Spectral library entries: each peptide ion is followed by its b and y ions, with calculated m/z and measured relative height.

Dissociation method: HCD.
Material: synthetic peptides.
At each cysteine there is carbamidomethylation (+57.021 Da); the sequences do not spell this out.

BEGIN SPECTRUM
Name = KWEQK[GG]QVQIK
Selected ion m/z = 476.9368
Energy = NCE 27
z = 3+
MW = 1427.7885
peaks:
[147.113, 0.370] = y1
[244.166, 0.020] = y4^2
[260.197, 0.300] = y2
[308.195, 0.020] = y5^2
[315.182, 0.100] = b2
[388.255, 0.360] = y3
[407.714, 0.230] = b5^2
[429.264, 0.270] = y6^2
[444.224, 0.250] = b3
[471.743, 0.140] = b6^2
[487.324, 1.000] = y4
[493.293, 0.070] = y7^2
[521.277, 0.110] = b7^2
[557.814, 0.050] = y8^2
[572.283, 0.280] = b4
[585.307, 0.140] = b8^2
[615.382, 0.790] = y5
[641.849, 0.080] = b9^2
[650.854, 0.220] = y9^2
[814.421, 0.060] = b5
[857.520, 0.090] = y6
[942.479, 0.040] = b6
[985.579, 0.020] = y7
[1169.606, 0.020] = b8
END SPECTRUM

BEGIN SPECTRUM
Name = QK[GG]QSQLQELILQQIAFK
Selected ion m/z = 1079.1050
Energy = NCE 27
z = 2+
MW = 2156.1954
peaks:
[147.113, 0.120] = y1
[294.181, 0.360] = y2
[365.218, 0.700] = y3
[371.204, 0.450] = b2
[478.302, 0.430] = y4
[499.262, 0.410] = b3
[586.294, 0.070] = b4
[606.361, 0.510] = y5
[714.353, 0.080] = b5
[734.420, 0.660] = y6
[827.437, 0.220] = b6
[840.457, 0.070] = b13^2
[847.504, 1.000] = y7
[955.496, 0.140] = b7
[960.588, 0.580] = y8
[1015.076, 0.180] = y16^2
[1073.672, 0.560] = y9
[1084.538, 0.150] = b8
[1197.622, 0.220] = b9
[1202.714, 0.570] = y10
[1310.706, 0.180] = b10
[1330.773, 0.720] = y11
[1423.790, 0.130] = b11
[1443.857, 0.570] = y12
[1571.916, 0.170] = y13
[1658.948, 0.360] = y14
[1787.006, 0.240] = y15
END SPECTRUM

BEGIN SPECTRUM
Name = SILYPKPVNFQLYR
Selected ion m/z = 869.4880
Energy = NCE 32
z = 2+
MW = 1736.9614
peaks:
[175.119, 0.080] = y1
[201.123, 0.490] = b2
[314.207, 0.420] = b3
[518.782, 0.120] = y8^2
[574.324, 0.030] = b5
[582.830, 0.100] = y9^2
[631.356, 0.190] = y10^2
[712.888, 0.130] = y11^2
[726.393, 0.030] = y5
[769.430, 0.040] = y12^2
[840.436, 0.080] = y6
[939.505, 0.030] = y7
[1036.557, 0.800] = y8
[1164.652, 0.090] = y9
[1261.705, 1.000] = y10
[1424.769, 0.120] = y11
[1537.853, 0.040] = y12
END SPECTRUM

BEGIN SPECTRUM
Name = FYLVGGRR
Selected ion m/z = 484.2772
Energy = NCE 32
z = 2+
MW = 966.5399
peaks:
[175.119, 0.570] = y1
[223.135, 0.030] = y4^2
[272.669, 0.120] = y5^2
[311.139, 1.000] = b2
[329.211, 0.440] = y6^2
[331.220, 0.020] = y2
[388.242, 0.090] = y3
[410.743, 0.430] = y7^2
[424.223, 0.260] = b3
[445.263, 0.490] = y4
[523.292, 0.020] = b4
[544.331, 0.480] = y5
[657.415, 0.430] = y6
[793.436, 0.090] = b7
[820.479, 0.070] = y7
END SPECTRUM

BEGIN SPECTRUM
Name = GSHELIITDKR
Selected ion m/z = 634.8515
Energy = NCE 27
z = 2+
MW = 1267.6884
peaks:
[175.119, 0.160] = y1
[282.120, 0.260] = b3
[303.214, 1.000] = y2
[411.162, 0.490] = b4
[418.241, 0.040] = y3
[494.295, 0.020] = y8^2
[519.289, 0.210] = y4
[524.246, 0.500] = b5
[562.825, 0.650] = y9^2
[632.373, 0.560] = y5
[637.330, 0.480] = b6
[745.457, 0.540] = y6
[750.414, 0.190] = b7
[851.462, 0.040] = b8
[858.541, 0.540] = y7
[966.489, 0.350] = b9
[987.583, 0.390] = y8
[1094.584, 0.030] = b10
[1124.642, 0.020] = y9
END SPECTRUM

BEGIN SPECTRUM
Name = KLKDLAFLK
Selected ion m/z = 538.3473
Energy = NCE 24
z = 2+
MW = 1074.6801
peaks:
[147.113, 0.519] = y1
[242.186, 0.291] = b2
[260.197, 0.240] = y2
[370.281, 0.114] = b3
[417.758, 0.089] = y7^2
[465.295, 0.177] = b8^2
[474.300, 0.253] = y8^2
[478.302, 0.089] = y4
[485.308, 0.177] = b4
[591.386, 0.354] = y5
[669.429, 0.063] = b6
[706.413, 0.430] = y6
[816.498, 0.329] = b7
[834.508, 0.975] = y7
[929.582, 0.645] = b8
[947.592, 1.000] = y8
END SPECTRUM